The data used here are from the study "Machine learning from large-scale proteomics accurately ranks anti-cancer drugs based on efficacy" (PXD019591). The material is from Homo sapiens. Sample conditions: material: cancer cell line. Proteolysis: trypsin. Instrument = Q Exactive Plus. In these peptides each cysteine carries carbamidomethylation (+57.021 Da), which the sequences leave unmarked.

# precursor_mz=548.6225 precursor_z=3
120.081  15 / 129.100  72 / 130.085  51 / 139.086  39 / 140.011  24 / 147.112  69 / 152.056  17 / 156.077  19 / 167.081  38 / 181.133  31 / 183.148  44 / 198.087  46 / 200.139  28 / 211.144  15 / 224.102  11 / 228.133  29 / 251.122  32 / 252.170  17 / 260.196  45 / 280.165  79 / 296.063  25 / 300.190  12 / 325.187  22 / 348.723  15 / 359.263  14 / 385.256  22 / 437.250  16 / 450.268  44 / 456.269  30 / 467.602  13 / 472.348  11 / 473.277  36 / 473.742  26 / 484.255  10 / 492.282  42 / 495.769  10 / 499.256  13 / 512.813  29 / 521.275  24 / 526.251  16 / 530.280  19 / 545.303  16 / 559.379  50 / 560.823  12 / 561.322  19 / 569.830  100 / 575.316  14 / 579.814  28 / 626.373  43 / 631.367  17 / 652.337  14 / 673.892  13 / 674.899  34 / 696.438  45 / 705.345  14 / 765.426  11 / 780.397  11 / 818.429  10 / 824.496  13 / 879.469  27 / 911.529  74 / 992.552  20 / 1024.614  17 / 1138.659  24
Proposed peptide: AGS[+79.9663]PINLSQHSLVIK, 0.99
Chemical formula: C69H119N20O24P
Calculated monoisotopic mass: 1642.8444 Da
Precursor mass error: +0.8 ppm
Share of listed intensity explained: 58%
Bond coverage: 12 of 14
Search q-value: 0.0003
From protein: Nuclear receptor-interacting protein 1 (NRIP1, P48552)
Residues: 562-576
Taxon: Homo sapiens
Neutral mass: 1642.846 Da
Order not shown by the fragments: A1-S3
Fragment annotation: 129.100 = y1-H2O, 130.085 = y1-NH3, 147.112 = y1, 183.148 = PI-CO internal, 198.087 = b3-H3PO4, 200.139 = IN-CO internal, 211.144 = PI internal, 228.133 = IN internal, 260.196 = y2, 296.063 = b3, 300.190 = SLV internal, 325.187 = PIN internal, 348.723 = y6++, 359.263 = y3, 437.250 = HSLV internal, 450.268 = y12+++, 456.269 = y8++, 472.348 = y4, 512.813 = y9++, 559.379 = y5, 560.823 = y10-H2O++, 561.322 = y10-NH3++, 569.830 = y10++, 626.373 = y11++, 674.899 = y12++, 696.438 = y6, 824.496 = y7, 911.529 = y8, 1024.614 = y9, 1138.659 = y10